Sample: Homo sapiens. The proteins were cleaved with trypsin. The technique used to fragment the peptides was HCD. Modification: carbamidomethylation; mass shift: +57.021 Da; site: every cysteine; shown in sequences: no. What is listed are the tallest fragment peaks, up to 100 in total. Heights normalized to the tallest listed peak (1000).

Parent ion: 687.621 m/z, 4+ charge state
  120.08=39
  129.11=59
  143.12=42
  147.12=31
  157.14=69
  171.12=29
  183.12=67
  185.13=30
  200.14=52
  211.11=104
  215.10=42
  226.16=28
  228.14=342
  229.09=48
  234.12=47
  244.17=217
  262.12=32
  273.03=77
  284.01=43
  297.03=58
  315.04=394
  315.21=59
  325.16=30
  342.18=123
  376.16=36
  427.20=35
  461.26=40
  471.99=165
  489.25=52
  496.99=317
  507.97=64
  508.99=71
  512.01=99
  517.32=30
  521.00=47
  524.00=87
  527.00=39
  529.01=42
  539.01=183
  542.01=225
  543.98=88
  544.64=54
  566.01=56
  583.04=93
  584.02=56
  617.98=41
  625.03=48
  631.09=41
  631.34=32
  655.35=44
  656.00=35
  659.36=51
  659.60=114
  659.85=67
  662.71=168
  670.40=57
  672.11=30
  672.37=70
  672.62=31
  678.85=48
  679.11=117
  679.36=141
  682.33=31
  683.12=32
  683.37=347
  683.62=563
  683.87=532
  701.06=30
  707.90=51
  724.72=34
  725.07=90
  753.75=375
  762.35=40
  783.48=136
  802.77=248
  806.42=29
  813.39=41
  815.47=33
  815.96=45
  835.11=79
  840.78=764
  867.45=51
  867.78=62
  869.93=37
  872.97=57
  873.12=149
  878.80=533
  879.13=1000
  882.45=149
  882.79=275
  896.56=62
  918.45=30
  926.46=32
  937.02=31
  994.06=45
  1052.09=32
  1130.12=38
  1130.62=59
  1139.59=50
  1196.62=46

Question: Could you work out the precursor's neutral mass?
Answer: Applying (m/z − 1.00728) × 4 yields 2746.455 Da.

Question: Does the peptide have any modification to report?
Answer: No reportable modification.

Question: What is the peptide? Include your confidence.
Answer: INNFSADIKDSKAYFHLLNQIAPK, probability 99%

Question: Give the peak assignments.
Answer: y1 (147.12) | y2 (244.17) | y3 (315.21) | y6 (670.40) | y7 (783.48) | y8 (896.56) | y9²⁺ (517.32) | y12²⁺ (707.90) | y14²⁺ (815.47) | y14³⁺ (543.98) | y15²⁺ (872.97) | y16²⁺ (937.02) | y17³⁺ (662.71) | y18³⁺ (701.06) | y20²⁺ (1130.12) | y20³⁺ (753.75) | y21³⁺ (802.77) | y22³⁺ (840.78) | y23³⁺ (878.80) | y23⁴⁺ (659.36) | b2 (228.14) | b3 (342.18) | b4 (489.25) | b7 (762.35) | b16²⁺ (926.46) | b16³⁺ (617.98) | b2-NH3 (211.11) | b3-NH3 (325.16) | a2 (200.14) | a4 (461.26) | prec-H2O⁴⁺ (683.12) | prec-NH3⁴⁺ (683.37) | NNF internal (376.16) | immonium F (120.08) | y23⁴⁺ 13C (659.60) | y23⁴⁺ 13C2 (659.85) | prec-NH3⁴⁺ 13C (683.62) | prec-NH3⁴⁺ 13C2 (683.87) | y14²⁺ 13C (815.96) | y23³⁺ 13C (879.13) | y20²⁺ 13C (1130.62)